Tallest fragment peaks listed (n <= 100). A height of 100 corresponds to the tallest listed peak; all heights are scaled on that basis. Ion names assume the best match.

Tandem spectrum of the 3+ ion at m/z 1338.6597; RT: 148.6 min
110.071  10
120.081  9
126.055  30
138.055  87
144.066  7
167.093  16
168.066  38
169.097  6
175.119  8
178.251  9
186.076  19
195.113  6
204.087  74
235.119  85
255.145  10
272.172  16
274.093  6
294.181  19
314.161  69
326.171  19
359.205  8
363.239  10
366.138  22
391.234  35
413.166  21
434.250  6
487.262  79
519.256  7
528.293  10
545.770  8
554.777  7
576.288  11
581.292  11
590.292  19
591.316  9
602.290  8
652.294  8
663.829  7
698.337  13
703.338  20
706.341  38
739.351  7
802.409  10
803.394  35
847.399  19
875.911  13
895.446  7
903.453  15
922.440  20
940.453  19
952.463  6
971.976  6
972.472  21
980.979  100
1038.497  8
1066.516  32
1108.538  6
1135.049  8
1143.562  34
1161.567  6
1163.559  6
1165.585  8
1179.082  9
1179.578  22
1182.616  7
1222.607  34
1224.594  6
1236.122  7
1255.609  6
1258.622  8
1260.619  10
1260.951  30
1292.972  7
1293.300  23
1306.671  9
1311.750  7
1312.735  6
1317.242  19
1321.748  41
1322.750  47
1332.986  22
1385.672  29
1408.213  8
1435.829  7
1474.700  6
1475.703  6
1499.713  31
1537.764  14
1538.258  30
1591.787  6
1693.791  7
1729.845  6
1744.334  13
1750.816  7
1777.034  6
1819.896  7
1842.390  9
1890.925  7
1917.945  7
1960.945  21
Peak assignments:
H immonium: 110.071
F immonium: 120.081
int PA: 169.097
y1: 175.119
int PP: 195.113
b2: 235.119
y2-NH3: 255.145
y2: 272.172
int PPV: 294.181
b3-H2O: 314.161
int PLD: 326.171
y3: 359.205
int PPPV: 391.234
int PAED: 413.166
y4: 487.262
b10++: 519.256
b5: 528.293
b11-H2O++: 545.770
b11++: 554.777
int PLGH(+57.02)N: 576.288
b12-H2O++: 581.292
b12++: 590.292
int PPVPAE: 591.316
y5: 602.290
b13++: 663.829
b14-H2O++: 698.337
y6: 703.338
int PLGH(+57.02)NY: 739.351
y7: 802.409
y14++: 847.399
y15++: 875.911
y8: 903.453
b9-H2O: 922.440
b9: 940.453
y17-H2O++: 971.976
y17-NH3++: 972.472
y17++: 980.979
y18++: 1038.497
y9: 1066.516
b11: 1108.538
y20-NH3++: 1135.049
y20++: 1143.562
b12-H2O: 1161.567
y10: 1165.585
y21++: 1179.082
b12: 1179.578
y11: 1222.607
y35+++: 1260.619
y35+++ iso1: 1260.951
y36+++: 1292.972
y36+++ iso1: 1293.300
parent-NH3+++: 1332.986
y12: 1385.672
y13: 1499.713
y28++: 1537.764
y28++ iso1: 1538.258
y14: 1693.791
y15: 1750.816
y17: 1960.945
Peptide call: HPPPVPAEDPAAFSMLAPLDPLGH(+57.02)NYGVYTVTDQSPR - probable, 90%
Chemical formula: C181H269N47O55S
Calculated monoisotopic mass: 4012.9418 Da
Bonds covered: 27 of 36
From protein: Cartilage intermediate layer protein 2 (CILP2, Q8IUL8)
Residues: 1034-1070
Protein's organism: Homo sapiens
Precursor neutral mass: 4012.957 Da

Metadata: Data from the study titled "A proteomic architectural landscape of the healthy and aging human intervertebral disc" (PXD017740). In terms of species, the sample is from Homo sapiens. Spatial proteomics of human lumbar intervertebral discs from a young and an aged cadaver, sampling 11 locations (outer and inner annulus fibrosus, nucleus pulposus and transition zone) across three disc levels to build a reference proteome and describe age-related changes. Conditions of this sample: material: intervertebral disc; extract: 4M guanidine hydrochloride extract, tryptic peptides; fraction: high pH reversed-phase fraction 2. Protein digestion was performed with trypsin. The instrument in this experiment was Orbitrap Fusion Lumos; ions were fragmented by HCD.